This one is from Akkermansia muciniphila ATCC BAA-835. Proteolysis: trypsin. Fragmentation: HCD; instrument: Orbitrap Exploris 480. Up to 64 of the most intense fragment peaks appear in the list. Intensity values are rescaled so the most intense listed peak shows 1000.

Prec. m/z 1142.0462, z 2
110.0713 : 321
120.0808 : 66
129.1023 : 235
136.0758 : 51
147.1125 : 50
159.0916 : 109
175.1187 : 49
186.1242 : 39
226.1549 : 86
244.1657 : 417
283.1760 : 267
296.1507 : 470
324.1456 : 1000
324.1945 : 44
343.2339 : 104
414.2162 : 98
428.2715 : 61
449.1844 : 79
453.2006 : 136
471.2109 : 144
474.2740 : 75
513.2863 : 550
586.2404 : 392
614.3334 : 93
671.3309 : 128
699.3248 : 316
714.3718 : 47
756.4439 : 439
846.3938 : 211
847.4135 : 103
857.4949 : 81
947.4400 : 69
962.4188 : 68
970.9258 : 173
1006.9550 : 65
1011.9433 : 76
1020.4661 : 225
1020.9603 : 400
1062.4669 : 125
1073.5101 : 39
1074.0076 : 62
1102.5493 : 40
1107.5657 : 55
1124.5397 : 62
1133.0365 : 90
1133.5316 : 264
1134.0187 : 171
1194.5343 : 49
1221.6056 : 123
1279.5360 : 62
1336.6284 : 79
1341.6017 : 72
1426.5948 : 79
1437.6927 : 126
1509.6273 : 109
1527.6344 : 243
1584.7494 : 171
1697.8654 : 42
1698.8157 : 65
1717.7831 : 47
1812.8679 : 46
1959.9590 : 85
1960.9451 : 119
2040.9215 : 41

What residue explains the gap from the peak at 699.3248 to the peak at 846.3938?
Observed 147.0690, residue mass 147.0684, matched to phenylalanine (F).

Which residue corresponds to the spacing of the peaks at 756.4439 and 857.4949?
Difference 101.0510, in line with threonine (T) (residue mass 101.0477).

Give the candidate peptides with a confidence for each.
HWFDIFTDNCFTPGKMVPK, 0.99

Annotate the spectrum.
110.0713  immonium H
120.0808  immonium F
129.1023  y1-H2O
147.1125  y1
159.0916  immonium W
186.1242  GK internal
226.1549  y2-H2O
244.1657  y2
283.1760  PGK internal
296.1507  a2
324.1456  b2
343.2339  y3
414.2162  PGKM internal
449.1844  WFD internal
453.2006  b3-H2O
471.2109  b3
474.2740  y4
513.2863  PGKMV internal
586.2404  b4
671.3309  a5
699.3248  b5
756.4439  y7
846.3938  b6
857.4949  y8
947.4400  b7
962.4188  b16-NH3^2
970.9258  b16^2
1011.9433  b17-NH3^2
1020.4661  b17^2
1020.9603  b17^2 iso1
1062.4669  b8
1073.5101  y18^2
1074.0076  y18^2 iso1
1107.5657  y10
1133.0365  p-H2O^2
1133.5316  p-NH3^2
1221.6056  y11
1336.6284  y12
1426.5948  b11
1437.6927  y13
1509.6273  b12-H2O
1527.6344  b12
1584.7494  y14
1812.8679  y16

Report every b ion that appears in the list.
b2, b3, b4, b5, b6, b7, b8, b11, b12, b16 and b17.

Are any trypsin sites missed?
Count: 1. Location: after K15.

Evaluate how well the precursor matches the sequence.
Using the theoretical m/z of 1142.0399, one obtains an error of +5.5 ppm.